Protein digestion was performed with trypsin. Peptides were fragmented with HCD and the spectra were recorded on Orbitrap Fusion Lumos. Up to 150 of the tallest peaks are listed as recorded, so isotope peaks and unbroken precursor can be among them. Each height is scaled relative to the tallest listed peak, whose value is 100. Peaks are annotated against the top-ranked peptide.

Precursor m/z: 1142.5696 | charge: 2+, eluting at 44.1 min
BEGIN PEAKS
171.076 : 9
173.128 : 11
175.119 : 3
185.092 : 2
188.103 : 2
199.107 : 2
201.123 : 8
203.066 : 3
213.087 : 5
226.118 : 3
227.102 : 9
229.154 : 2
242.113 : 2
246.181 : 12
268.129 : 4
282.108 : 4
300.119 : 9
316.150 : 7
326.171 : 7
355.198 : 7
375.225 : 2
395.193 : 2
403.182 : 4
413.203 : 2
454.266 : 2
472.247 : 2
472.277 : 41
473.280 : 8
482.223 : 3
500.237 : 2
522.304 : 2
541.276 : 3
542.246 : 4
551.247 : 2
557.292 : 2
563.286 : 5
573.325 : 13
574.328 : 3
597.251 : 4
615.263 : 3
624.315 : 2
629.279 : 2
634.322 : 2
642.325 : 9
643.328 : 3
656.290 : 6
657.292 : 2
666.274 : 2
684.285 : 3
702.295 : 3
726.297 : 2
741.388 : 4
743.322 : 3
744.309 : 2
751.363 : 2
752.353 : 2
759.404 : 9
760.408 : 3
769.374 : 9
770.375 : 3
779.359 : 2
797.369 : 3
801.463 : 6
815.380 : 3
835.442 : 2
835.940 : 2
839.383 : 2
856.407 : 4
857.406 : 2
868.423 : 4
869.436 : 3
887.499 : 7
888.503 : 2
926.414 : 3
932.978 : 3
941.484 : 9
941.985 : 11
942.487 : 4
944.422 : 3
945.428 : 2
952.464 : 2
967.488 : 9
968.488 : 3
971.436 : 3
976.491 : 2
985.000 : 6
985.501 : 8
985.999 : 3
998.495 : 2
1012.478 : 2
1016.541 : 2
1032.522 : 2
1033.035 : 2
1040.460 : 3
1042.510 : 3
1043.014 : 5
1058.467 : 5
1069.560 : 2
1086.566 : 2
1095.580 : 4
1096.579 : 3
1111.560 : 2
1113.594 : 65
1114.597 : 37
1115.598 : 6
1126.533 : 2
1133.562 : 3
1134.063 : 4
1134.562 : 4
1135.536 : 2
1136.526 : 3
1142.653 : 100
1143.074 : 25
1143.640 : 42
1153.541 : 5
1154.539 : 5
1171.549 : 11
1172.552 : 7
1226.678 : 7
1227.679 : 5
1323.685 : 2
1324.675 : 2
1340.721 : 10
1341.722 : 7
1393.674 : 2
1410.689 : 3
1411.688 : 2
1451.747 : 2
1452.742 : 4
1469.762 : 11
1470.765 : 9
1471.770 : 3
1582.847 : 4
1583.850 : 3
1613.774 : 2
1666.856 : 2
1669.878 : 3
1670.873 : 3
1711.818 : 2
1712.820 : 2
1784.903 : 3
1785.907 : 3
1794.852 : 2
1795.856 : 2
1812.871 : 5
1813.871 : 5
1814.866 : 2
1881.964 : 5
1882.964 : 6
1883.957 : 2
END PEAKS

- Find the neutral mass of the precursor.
  Taking the proton mass 1.00728 off the m/z and then multiplying by 2 gives 2283.125 Da.

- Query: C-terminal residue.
  The residue is lysine (K).

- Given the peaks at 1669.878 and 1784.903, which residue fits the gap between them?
  Measured gap 115.025 versus residue mass 115.027: a match to aspartate (D).

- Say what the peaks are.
  y9 = 1113.59, y4 = 472.28, y9 M+1 = 1114.60, y5 = 573.33, y2 = 246.18, y16^2 M+1 = 941.99, a2 = 173.13, y12 = 1469.76, b11 = 1171.55, y11 = 1340.72, y6 = 759.40, PE internal = 227.10, PEKWT internal = 642.33, y12 M+1 = 1470.77, DSP internal = 300.12, y16^2 = 941.48, y4 M+1 = 473.28, y17^2 M+1 = 985.50, b2 = 201.12, y11 M+1 = 1341.72, b11 M+1 = 1172.55, y10 = 1226.68, y7 = 887.50, b3 = 316.15, PEK internal = 355.20, PEV internal = 326.17, y16 M+1 = 1882.96, y17^2 = 985.00, y9 M+2 = 1115.60, PDSLEN internal = 656.29, b16 = 1812.87, y10 M+1 = 1227.68, b16 M+1 = 1813.87, b10 = 1058.47, y16 = 1881.96, b11-H2O = 1153.54, PD internal = 213.09, y18^2 M+1 = 1043.01, b11-H2O M+1 = 1154.54, y9-H2O = 1095.58, PDSLE internal = 542.25, prec-H2O^2 M+2 = 1134.56, y16^2 M+2 = 942.49, b15^2 = 856.41, prec-H2O^2 M+1 = 1134.06, b4 = 403.18, y13 = 1582.85, y6-H2O = 741.39, b6-H2O = 597.25, DSP-H2O internal = 282.11, y12-NH3 = 1452.74, y5 M+1 = 574.33, y13 M+1 = 1583.85, b9 = 944.42, y14 M+1 = 1670.87, y14 = 1669.88, b7-H2O = 684.29, PEKWT internal M+1 = 643.33, prec-H2O^2 = 1133.56, b10-H2O = 1040.46, y16-NH3^2 = 932.98, DS internal = 203.07, b5-H2O = 482.22, y18^2 = 1042.51, b7 = 702.30, b9-H2O = 926.41, b6 = 615.26, y15 = 1784.90, b8-H2O = 797.37, y17^2 M+2 = 986.00, PEKW internal = 541.28, b8 = 815.38, y9-H2O M+1 = 1096.58, y6 M+1 = 760.41, y12 M+2 = 1471.77, y15 M+1 = 1785.91, y7 M+1 = 888.50, y16 M+2 = 1883.96, b15 = 1711.82, y14^2 = 835.44, b16-H2O M+1 = 1795.86, y17-NH3^2 = 976.49, IDSP internal = 413.20, y11-NH3 = 1323.69, b5 = 500.24, b9 M+1 = 945.43, TP internal = 199.11, b16 M+2 = 1814.87, y14^2 M+1 = 835.94, SP internal = 185.09, y4-H2O = 454.27, b16-H2O = 1794.85, PDSLEN internal M+1 = 657.29, y12-H2O = 1451.75, y8 = 1016.54, y2-NH3 = 229.15, b15 M+1 = 1712.82, y3 = 375.23

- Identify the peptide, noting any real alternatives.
  SIDSPDSLENIPEKWTPEVK
Estimated confidence: very high, 99%

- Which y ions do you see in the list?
  y2, y3, y4, y5, y6, y7, y8, y9, y10, y11, y12, y13, y14, y15, y16, y17 and y18.

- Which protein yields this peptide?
  Transforming protein RhoA (RHOA, P61586), residues 85 to 104; the same sequence is also encoded elsewhere (other genes: 1).

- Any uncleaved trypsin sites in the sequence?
  Missed cleavage count: 1; located after K14.

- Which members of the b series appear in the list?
  b2, b3, b4, b5, b6, b7, b8, b9, b10, b11, b15 and b16.